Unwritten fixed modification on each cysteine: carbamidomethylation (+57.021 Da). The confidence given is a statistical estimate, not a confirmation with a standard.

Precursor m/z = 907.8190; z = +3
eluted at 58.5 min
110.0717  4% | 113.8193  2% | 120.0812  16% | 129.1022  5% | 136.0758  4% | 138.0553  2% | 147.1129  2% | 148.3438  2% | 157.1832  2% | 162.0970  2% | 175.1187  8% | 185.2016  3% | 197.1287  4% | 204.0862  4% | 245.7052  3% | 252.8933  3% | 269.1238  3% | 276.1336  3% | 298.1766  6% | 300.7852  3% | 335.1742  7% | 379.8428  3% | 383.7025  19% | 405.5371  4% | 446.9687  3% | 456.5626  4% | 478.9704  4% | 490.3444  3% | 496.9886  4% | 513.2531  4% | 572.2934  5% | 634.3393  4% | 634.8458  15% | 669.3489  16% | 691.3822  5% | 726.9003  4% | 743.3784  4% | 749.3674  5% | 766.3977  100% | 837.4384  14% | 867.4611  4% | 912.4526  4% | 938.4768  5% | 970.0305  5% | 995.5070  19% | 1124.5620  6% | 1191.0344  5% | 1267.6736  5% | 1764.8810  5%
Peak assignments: 766.40 (y6), 383.70 (y6(2+)), 995.51 (y9), 120.08 (imm. F), 669.35 (y5), 837.44 (y7), 175.12 (y1), 335.17 (y5(2+)), 1267.67 (b12), 749.37 (y6-NH3), 938.48 (y8), 572.29 (y4), 634.34 (b12(2+)), 276.13 (int FQ)
Possible identities: {"FRNPPLVN(deam)GSLALAFQGTAPPPNWR": "75%", "FRN(deam)PPLVNGSLALAFQGTAPPPNWR": "15%"}
These differ only in where the modification sits.
Source protein: Cell cycle control protein 50B (TMEM30B, Q3MIR4); Organism: Homo sapiens; Precursor neutral mass: 2720.435 Da

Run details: The sample was sourced from Homo sapiens. Protein digestion was performed with trypsin. MS2 fragmentation method: HCD.